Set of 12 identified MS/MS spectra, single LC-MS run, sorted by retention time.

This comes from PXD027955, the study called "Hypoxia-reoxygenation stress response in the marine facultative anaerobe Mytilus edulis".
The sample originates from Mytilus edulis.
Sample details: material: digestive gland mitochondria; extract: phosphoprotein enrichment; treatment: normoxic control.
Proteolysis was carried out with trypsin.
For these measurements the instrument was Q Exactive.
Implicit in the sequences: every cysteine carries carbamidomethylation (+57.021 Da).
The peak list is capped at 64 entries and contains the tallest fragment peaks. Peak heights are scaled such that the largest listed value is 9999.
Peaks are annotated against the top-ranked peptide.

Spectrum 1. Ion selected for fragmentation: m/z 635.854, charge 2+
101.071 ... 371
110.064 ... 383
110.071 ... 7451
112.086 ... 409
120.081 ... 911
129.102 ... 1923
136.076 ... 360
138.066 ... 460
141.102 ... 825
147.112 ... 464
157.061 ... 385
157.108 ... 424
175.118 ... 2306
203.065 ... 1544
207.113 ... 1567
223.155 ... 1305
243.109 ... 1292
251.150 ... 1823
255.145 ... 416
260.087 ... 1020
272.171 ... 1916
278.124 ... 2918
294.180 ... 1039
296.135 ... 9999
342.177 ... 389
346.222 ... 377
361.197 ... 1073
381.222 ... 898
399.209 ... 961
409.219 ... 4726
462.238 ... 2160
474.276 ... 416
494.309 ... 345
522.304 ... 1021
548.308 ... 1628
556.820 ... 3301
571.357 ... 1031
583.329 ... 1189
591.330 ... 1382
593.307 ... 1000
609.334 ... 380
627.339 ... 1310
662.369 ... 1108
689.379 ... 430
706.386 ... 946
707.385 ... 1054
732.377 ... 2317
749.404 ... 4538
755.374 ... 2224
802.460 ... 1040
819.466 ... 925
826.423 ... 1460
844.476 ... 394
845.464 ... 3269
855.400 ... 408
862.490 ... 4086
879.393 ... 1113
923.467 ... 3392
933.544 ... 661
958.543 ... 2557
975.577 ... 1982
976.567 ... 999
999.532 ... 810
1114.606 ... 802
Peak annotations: 175.118 -> y1, 272.171 -> y2, 591.330 -> y4, 662.369 -> y5, 749.404 -> y6, 862.490 -> y7, 975.577 -> y8, 556.820 -> y9(2+), 296.135 -> b3, 409.219 -> b4, 522.304 -> b5, 609.334 -> b6, 999.532 -> b9, 157.108 -> y1-18, 255.145 -> y2-17, 732.377 -> y6-17, 844.476 -> y7-18, 845.464 -> y7-17, 958.543 -> y8-17, 548.308 -> y9-17(2+), 583.329 -> y10-18(2+), 278.124 -> b3-18, 381.222 -> a4, 494.309 -> a5, 627.339 -> p-17(2+), 223.155 -> int HL-28, 251.150 -> int HL, 110.071 -> Imm-H, 112.086 -> Imm-R-17, 136.076 -> Imm-Y
Hits: {"SAHLISAYRPR": 0.99}
From protein: Pyruvate kinase (MEDL_53070, A0A8S3U4G4)

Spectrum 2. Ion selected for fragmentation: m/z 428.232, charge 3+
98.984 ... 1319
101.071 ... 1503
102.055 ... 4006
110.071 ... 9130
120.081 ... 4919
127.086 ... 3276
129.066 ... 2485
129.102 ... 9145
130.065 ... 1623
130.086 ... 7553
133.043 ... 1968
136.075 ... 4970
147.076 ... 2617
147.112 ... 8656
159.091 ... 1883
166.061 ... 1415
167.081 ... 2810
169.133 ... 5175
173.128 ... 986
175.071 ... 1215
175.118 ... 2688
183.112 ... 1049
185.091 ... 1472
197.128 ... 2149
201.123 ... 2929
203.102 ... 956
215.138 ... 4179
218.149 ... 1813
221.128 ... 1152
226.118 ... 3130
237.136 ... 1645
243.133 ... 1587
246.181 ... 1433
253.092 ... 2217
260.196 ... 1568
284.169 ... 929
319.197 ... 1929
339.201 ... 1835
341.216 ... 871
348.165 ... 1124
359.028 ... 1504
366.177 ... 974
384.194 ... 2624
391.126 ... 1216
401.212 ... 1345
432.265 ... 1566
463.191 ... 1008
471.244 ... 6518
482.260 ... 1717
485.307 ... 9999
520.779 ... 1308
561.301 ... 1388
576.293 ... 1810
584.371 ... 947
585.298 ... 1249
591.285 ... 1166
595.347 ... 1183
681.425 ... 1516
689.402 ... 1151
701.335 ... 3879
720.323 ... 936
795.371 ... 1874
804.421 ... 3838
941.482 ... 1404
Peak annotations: 147.112 -> y1, 246.181 -> y2, 561.301 -> y4, 689.402 -> y5, 804.421 -> y6, 941.482 -> y7, 471.244 -> y7(2+), 520.779 -> y8(2+), 585.298 -> y9(2+), 243.133 -> b2, 129.102 -> y1-18, 130.086 -> y1-17, 576.293 -> y9-18(2+), 215.138 -> a2, 348.165 -> int EVH-18, 366.177 -> int EVH, 102.055 -> Imm-E, 110.071 -> Imm-H, 159.091 -> Imm-W
Hits: {"LEVHDKEWVK": 0.99}
From protein: AFG3 (MEDL_41288, A0A8S3TA38)

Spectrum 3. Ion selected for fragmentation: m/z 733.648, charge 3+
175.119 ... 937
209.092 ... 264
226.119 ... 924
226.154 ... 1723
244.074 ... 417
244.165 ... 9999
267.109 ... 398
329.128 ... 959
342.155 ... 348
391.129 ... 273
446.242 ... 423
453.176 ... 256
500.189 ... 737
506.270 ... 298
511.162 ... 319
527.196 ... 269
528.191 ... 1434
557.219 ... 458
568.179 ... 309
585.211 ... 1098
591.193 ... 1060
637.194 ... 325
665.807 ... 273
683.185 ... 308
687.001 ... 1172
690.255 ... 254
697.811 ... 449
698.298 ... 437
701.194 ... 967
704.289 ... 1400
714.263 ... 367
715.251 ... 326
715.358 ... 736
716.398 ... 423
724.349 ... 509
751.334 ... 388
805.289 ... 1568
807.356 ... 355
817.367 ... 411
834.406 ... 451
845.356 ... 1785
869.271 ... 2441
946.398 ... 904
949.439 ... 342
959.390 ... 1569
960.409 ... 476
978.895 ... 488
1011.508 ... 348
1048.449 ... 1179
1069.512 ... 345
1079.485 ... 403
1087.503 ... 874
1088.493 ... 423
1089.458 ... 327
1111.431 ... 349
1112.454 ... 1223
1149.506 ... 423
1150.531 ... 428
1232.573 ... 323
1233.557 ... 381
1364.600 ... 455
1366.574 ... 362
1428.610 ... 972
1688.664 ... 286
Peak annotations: 244.165 -> y2, 1112.454 -> y9, 391.129 -> b3, 528.191 -> b4, 585.211 -> b5, 845.356 -> b7, 959.390 -> b8, 1087.503 -> b9, 226.154 -> y2-18, 1048.449 -> y9-64, 960.409 -> y16-18(2+), 244.074 -> b2-18, 714.263 -> b6-18, 557.219 -> a5, 817.367 -> a7, 329.128 -> int PAC, 342.155 -> int HGF, 591.193 -> int PACM(ox)D
Hits: {"CTEHGFINKPACM(ox)DYDPK": 0.90}
From protein: LLGL (MEDL_1869, A0A8S3PRL2)

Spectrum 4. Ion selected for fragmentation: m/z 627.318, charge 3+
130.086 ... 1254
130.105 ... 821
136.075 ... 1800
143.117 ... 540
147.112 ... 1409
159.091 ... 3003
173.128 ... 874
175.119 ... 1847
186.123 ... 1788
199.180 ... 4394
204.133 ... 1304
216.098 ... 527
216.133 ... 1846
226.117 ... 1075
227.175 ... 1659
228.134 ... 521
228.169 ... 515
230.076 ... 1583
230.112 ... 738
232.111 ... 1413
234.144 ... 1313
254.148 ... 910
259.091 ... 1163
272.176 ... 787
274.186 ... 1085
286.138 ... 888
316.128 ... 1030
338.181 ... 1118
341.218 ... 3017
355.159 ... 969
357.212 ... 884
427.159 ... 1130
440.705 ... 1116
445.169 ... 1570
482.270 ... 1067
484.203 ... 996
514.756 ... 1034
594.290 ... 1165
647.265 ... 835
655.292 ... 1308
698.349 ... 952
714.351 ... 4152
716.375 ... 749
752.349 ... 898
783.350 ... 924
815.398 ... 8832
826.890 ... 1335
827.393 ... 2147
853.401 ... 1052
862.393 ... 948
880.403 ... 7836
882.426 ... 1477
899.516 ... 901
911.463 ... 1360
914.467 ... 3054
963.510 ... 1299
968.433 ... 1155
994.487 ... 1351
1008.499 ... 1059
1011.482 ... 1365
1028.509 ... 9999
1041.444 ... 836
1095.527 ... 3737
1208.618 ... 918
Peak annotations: 147.112 -> y1, 234.144 -> y2, 655.292 -> y5, 783.350 -> y6, 880.403 -> y7, 440.705 -> y7(2+), 1008.499 -> y8, 1095.527 -> y9, 1208.618 -> y10, 826.890 -> y13(2+), 594.290 -> y14(3+), 228.169 -> b2, 357.212 -> b3, 130.086 -> y1-17, 216.133 -> y2-18, 862.393 -> y7-18, 882.426 -> y14-17(2+), 815.398 -> b13-17(2+), 355.159 -> int PQE, 427.159 -> int EEW-18, 445.169 -> int EEW, 484.203 -> int PQEE, 647.265 -> int PQEEY, 136.075 -> Imm-Y, 159.091 -> Imm-W, 827.393 -> y13(2+) 13C
Hits: {"VKEEWISKPQEEYSK": 0.99}
From protein: GPAT3_4 (MEDL_2351, A0A8S3PYT2)

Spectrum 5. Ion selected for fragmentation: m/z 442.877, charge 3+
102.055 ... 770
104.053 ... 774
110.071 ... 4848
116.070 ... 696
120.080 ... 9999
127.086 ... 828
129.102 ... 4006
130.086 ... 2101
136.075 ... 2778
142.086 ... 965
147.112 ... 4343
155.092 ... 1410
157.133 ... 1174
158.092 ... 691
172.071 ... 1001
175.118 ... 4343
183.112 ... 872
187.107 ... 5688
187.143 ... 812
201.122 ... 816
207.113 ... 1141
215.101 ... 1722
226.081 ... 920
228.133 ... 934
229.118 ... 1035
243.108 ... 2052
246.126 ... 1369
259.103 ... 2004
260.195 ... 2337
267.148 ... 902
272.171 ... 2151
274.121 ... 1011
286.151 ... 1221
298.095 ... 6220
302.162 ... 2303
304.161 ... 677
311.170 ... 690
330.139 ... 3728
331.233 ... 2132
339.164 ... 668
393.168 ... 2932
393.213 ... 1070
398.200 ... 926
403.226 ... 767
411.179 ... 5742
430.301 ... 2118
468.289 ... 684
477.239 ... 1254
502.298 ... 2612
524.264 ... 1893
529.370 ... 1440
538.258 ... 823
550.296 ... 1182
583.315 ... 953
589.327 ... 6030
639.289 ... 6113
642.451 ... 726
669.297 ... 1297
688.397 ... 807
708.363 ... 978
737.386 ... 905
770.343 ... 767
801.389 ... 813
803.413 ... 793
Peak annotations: 175.118 -> y1, 272.171 -> y2, 228.133 -> b2, 158.092 -> y1-17, 468.289 -> y4-64, 801.389 -> y7-64, 104.053 -> Imm-M, 120.080 -> Imm-F
Hits: {"LNSFAM(ox)DM(ox)IPR": 0.90}
From protein: proton-translocating NAD(P)(+) transhydrogenase (MEDL_67660, A0A8S3VMN0)

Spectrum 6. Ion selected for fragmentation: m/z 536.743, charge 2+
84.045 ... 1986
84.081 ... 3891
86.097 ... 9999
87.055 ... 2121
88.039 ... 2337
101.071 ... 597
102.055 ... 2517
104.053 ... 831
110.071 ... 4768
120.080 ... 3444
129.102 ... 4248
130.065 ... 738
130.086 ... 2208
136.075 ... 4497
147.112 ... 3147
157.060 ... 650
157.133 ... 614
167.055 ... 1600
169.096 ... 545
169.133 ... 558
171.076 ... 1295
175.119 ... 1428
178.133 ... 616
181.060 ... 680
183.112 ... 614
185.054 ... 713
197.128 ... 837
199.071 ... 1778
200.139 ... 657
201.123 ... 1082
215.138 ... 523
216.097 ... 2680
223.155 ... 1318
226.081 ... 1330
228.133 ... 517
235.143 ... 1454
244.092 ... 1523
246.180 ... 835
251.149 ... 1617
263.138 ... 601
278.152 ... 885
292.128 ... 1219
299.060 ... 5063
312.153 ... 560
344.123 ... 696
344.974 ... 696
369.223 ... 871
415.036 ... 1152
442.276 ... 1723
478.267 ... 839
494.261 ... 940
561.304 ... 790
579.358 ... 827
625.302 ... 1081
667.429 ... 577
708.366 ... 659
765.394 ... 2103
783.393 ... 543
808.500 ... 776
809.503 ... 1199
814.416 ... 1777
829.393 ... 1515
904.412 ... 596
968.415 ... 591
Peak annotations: 147.112 -> y1, 278.152 -> y2, 478.267 -> y4, 625.302 -> y5, 829.393 -> y7, 244.092 -> b2, 129.102 -> y1-18, 130.086 -> y1-17, 561.304 -> y5-64, 765.394 -> y7-64, 226.081 -> b2-18, 87.055 -> a1, 216.097 -> a2, 84.045 -> Imm-E-18, 84.081 -> Imm-K-17, 86.097 -> Imm-L/I, 102.055 -> Imm-E, 104.053 -> Imm-M, 120.080 -> Imm-F
Hits: {"NEGFM(ox)SLMK": 0.95}
From protein: ADP/ATP translocase (MEDL_43957, A0A8S3TBB4)

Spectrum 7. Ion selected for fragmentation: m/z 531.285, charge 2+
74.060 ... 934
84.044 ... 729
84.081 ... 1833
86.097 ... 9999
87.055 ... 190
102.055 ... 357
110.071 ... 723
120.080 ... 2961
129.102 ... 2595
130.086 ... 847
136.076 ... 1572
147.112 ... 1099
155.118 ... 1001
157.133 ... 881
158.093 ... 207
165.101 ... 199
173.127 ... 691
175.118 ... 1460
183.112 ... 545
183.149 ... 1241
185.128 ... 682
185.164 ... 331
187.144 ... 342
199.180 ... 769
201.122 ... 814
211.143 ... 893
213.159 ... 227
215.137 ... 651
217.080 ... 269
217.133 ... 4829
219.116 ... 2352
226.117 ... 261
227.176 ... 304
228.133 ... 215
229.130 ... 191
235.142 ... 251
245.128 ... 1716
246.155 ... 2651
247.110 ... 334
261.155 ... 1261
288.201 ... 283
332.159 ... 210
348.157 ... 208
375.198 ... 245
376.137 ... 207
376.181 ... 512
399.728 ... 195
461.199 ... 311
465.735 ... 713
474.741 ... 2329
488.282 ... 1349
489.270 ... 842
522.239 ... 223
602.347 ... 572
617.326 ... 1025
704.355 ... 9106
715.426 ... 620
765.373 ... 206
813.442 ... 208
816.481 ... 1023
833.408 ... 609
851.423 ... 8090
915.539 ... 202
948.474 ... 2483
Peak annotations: 175.118 -> y1, 246.155 -> y2, 375.198 -> y3, 488.282 -> y4, 617.326 -> y5, 704.355 -> y6, 851.423 -> y7, 948.474 -> y8, 474.741 -> y8(2+), 211.143 -> b2, 158.093 -> y1-17, 229.130 -> y2-17, 833.408 -> y7-18, 465.735 -> y8-18(2+), 183.149 -> a2, 217.080 -> int SE, 217.133 -> int PF-28, 245.128 -> int PF, 332.159 -> int PFS, 461.199 -> int PFSE, 84.044 -> Imm-E-18, 86.097 -> Imm-L/I, 102.055 -> Imm-E, 120.080 -> Imm-F
Hits: {"IPFSEIEAR": 0.99}
From protein: PMPCB (MEDL_52818, A0A8S3U3K4)

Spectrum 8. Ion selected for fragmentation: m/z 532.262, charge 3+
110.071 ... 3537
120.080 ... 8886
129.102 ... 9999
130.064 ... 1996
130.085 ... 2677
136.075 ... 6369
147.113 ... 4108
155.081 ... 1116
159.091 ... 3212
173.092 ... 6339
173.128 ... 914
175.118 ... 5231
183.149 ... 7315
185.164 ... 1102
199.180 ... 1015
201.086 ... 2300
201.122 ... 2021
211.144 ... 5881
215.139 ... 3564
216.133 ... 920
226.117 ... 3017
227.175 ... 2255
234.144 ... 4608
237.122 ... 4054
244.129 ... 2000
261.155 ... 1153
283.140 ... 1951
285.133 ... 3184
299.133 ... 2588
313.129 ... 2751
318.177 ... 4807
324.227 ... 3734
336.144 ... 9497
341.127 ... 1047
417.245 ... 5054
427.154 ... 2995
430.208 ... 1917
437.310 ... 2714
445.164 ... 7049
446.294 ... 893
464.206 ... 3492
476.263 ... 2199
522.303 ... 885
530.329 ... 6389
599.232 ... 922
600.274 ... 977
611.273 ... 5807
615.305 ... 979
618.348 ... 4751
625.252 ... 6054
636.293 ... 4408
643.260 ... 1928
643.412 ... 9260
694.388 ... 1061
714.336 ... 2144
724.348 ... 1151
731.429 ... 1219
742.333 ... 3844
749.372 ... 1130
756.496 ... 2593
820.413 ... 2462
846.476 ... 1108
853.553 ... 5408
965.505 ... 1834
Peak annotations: 147.113 -> y1, 234.144 -> y2, 446.294 -> y4, 618.348 -> y6, 731.429 -> y7, 965.505 -> y9, 201.086 -> b2, 129.102 -> y1-18, 130.085 -> y1-17, 216.133 -> y2-18, 215.139 -> y4-17(2+), 173.092 -> a2, 159.091 -> Imm-W
Hits: {"AEDKWSM(ox)IGDLVSK": 0.99}
From protein: Adk (MEDL_29459, A0A8S3S612)

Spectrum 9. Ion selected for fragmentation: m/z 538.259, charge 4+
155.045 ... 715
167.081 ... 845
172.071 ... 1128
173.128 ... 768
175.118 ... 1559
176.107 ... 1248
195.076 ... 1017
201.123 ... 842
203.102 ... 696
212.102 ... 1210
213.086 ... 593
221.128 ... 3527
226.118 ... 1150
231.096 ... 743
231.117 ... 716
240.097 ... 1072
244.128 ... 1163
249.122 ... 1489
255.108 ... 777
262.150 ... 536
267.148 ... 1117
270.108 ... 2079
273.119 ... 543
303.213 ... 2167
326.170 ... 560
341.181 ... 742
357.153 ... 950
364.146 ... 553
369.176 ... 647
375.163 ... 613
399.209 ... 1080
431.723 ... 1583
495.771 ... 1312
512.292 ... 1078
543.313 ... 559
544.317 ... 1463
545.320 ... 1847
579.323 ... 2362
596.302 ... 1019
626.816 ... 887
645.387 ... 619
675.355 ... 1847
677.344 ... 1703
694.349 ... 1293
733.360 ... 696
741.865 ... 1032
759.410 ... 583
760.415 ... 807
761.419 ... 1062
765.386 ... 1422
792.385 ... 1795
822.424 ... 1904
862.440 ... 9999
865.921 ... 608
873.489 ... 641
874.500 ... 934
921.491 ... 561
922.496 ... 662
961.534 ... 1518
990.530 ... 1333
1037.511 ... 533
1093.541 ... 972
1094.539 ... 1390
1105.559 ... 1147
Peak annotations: 175.118 -> y1, 303.213 -> y2, 579.323 -> y4, 694.349 -> y5, 765.386 -> y6, 862.440 -> y7, 431.723 -> y7(2+), 990.530 -> y8, 495.771 -> y8(2+), 1105.559 -> y9, 626.816 -> y10(2+), 677.344 -> y11(2+), 741.865 -> y12(2+), 792.385 -> y13(2+), 865.921 -> y14(2+), 172.071 -> b2, 273.119 -> b3, 155.045 -> b2-17, 255.108 -> b3-18, 203.102 -> int TE-28, 213.086 -> int TE-18, 221.128 -> int TF-28, 231.096 -> int TE, 244.128 -> int DK, 249.122 -> int TF, 341.181 -> int DKP
Hits: {"GNTFFTETFDKPADFEKR": 0.99}
From protein: CANX (MEDL_52461, A0A8S3U3S3)

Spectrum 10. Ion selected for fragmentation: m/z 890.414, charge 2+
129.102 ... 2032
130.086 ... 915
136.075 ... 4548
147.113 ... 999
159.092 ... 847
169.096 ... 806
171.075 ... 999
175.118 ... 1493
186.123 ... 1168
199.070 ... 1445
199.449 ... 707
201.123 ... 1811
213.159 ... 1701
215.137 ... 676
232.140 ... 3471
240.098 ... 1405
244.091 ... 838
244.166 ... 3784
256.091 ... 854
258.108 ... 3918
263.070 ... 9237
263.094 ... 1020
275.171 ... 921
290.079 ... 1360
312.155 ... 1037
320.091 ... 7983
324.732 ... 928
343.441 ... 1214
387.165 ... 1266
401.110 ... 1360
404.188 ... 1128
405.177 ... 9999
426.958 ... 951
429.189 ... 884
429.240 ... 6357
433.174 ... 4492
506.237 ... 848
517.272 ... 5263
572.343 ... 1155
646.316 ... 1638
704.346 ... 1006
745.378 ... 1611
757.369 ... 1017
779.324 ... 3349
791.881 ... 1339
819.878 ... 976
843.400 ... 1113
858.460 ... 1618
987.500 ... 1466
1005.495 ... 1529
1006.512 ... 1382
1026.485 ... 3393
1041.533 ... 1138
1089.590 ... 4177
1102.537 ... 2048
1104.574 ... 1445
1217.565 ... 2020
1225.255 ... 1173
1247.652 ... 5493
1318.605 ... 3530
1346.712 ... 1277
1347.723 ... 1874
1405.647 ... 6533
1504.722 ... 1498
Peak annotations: 175.118 -> y1, 232.140 -> y2, 404.188 -> y4, 517.272 -> y5, 745.378 -> y7, 858.460 -> y8, 987.500 -> y9, 1102.537 -> y10, 1217.565 -> y11, 1318.605 -> y12, 1405.647 -> y13, 1504.722 -> y14, 387.165 -> y4-17, 258.108 -> b3-18
Hits: {"SSTVSTDDELLDIGDGR": 0.99}
From protein: CLCN3_4_5 (MEDL_30142, A0A8S3S751)
Apparently also in the isolation window: M(ox)DGIVGTPSGYIQSLPK, 2+, precursor 889.95. Ions: 147.113 -> y1, 244.166 -> y2, 263.070 -> b2, 320.091 -> b3, 433.174 -> b4, 572.343 -> y5, 1089.590 -> y10, 1247.652 -> y12

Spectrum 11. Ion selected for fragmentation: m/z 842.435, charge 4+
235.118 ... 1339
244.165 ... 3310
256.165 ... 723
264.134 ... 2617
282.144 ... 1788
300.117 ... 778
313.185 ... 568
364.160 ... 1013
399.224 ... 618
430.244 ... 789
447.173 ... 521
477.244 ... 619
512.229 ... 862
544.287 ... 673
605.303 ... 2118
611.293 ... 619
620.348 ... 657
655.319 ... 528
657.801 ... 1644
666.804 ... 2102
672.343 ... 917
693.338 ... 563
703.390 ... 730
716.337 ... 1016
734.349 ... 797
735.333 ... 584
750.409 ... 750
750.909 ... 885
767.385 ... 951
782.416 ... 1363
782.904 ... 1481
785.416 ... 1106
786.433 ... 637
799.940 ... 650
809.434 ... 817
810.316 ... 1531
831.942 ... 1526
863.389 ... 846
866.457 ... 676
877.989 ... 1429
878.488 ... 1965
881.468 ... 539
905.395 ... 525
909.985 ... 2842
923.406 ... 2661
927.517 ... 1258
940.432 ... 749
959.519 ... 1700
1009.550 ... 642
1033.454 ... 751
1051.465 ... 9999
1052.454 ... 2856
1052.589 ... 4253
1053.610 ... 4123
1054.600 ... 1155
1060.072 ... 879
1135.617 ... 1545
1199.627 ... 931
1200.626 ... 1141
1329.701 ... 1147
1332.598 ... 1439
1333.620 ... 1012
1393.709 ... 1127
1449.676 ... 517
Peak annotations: 244.165 -> y2, 430.244 -> y3, 544.287 -> y4, 672.343 -> y5, 785.416 -> y6, 1052.589 -> y9, 1199.627 -> y10, 1393.709 -> y12, 782.416 -> y14(2+), 831.942 -> y15(2+), 881.468 -> y16(2+), 909.985 -> y17(2+), 959.519 -> y18(2+), 447.173 -> b4, 810.316 -> b7, 923.406 -> b8, 1051.465 -> b9, 1449.676 -> b13, 264.134 -> y4-17(2+), 655.319 -> y5-17, 1135.617 -> y10-64, 1329.701 -> y12-64, 750.409 -> y14-64(2+), 799.940 -> y15-64(2+), 877.989 -> y17-64(2+), 927.517 -> y18-64(2+), 300.117 -> b3-18, 905.395 -> b8-18, 1033.454 -> b9-18, 1332.598 -> b12-18, 666.804 -> b12-18(2+), 716.337 -> b13-18(2+), 235.118 -> int PH, 256.165 -> int VVG, 313.185 -> int GVVG, 364.160 -> int EPH, 399.224 -> int PTTV, 477.244 -> int PHEL, 605.303 -> int PHELQ, 750.909 -> y14-64(2+) 13C, 878.488 -> y17-64(2+) 13C, 1200.626 -> y10 13C
Hits: {"STEEPHELQPTTVVGVVGIGHM(ox)PGIIQNWPK": 0.99}
From protein: TraB domain-containing protein (MEDL_27325, A0A8S3RWN0)

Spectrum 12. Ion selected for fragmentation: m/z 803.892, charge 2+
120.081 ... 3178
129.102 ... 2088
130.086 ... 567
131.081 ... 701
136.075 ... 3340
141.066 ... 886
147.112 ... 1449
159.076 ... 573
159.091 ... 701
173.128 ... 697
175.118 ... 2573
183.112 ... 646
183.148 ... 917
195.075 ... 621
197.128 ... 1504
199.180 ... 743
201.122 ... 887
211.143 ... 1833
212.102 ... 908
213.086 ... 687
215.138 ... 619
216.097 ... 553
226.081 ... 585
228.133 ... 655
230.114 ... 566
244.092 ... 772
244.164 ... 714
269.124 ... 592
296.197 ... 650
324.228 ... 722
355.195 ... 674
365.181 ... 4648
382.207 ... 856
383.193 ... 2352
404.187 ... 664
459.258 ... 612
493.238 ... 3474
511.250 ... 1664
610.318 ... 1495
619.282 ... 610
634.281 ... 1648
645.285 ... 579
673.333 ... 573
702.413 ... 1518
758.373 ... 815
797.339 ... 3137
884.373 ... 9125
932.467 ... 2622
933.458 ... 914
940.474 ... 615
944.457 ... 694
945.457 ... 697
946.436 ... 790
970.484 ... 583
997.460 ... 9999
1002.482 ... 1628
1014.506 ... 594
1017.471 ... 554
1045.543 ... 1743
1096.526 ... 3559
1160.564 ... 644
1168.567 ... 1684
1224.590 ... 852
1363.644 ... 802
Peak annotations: 175.118 -> y1, 404.187 -> y3, 634.281 -> y5, 797.339 -> y6, 884.373 -> y7, 997.460 -> y8, 1096.526 -> y9, 1224.590 -> y10, 383.193 -> b4, 511.250 -> b5, 610.318 -> b6, 365.181 -> b4-18, 493.238 -> b5-18, 197.128 -> a2, 355.195 -> a4, 131.081 -> int GT-28, 141.066 -> int GT-18, 159.076 -> int GT, 173.128 -> int LS-28, 183.112 -> int LS-18, 201.122 -> int LS, 212.102 -> int TQ-18, 216.097 -> int EN-28, 226.081 -> int EN-18, 228.133 -> int QV, 230.114 -> int TQ, 244.092 -> int EN, 136.075 -> Imm-Y
Hits: {"(pyro)-QLGTQVLSYTENDR": 0.99}